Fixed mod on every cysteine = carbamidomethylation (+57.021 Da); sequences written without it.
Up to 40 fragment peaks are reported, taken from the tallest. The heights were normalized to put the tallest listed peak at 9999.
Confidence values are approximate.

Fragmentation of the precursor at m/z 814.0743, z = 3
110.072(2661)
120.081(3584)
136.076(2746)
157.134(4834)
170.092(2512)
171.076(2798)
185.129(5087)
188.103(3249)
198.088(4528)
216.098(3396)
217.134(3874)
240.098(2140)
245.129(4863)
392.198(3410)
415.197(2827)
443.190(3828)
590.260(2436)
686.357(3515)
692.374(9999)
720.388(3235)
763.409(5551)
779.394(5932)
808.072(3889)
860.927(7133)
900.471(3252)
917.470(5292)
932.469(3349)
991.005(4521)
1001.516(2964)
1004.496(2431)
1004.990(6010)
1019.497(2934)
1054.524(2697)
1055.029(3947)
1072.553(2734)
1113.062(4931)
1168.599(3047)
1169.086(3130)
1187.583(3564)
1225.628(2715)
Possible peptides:
#1 QSPFFLYWAIDATHAPVYASR, probability 99%
Modifications: none
Elemental formula: C117H162N28O30
Calculated monoisotopic mass: 2439.2012 Da
Error: -0.0 ppm
Intensity explained: 76%
Backbone bonds with an ion: 13 of 20
Taxon: Mus musculus
Ion assignments:
110.072  imm(H)
120.081  imm(F)
136.076  imm(Y)
157.134  internal AI-28
185.129  internal AI
188.103  a2
198.088  b2-18
216.098  b2
217.134  internal PF-28
245.129  internal PF
392.198  internal PFF
443.190  b4-17
590.260  b5-17
686.357  y13^2
692.374  y6
763.409  y7
779.394  y14^2
808.072  precursor-18^3
860.927  y15^2
900.471  y8
917.470  y16^2
991.005  y17^2
1001.516  y9
1054.524  b18^2
1055.029  b18^2 iso1
1072.553  y10
1113.062  y19^2
1187.583  y11

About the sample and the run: Source organism: Mus musculus. The digesting enzyme was trypsin. Fragmentation: HCD; instrument: Q Exactive HF-X.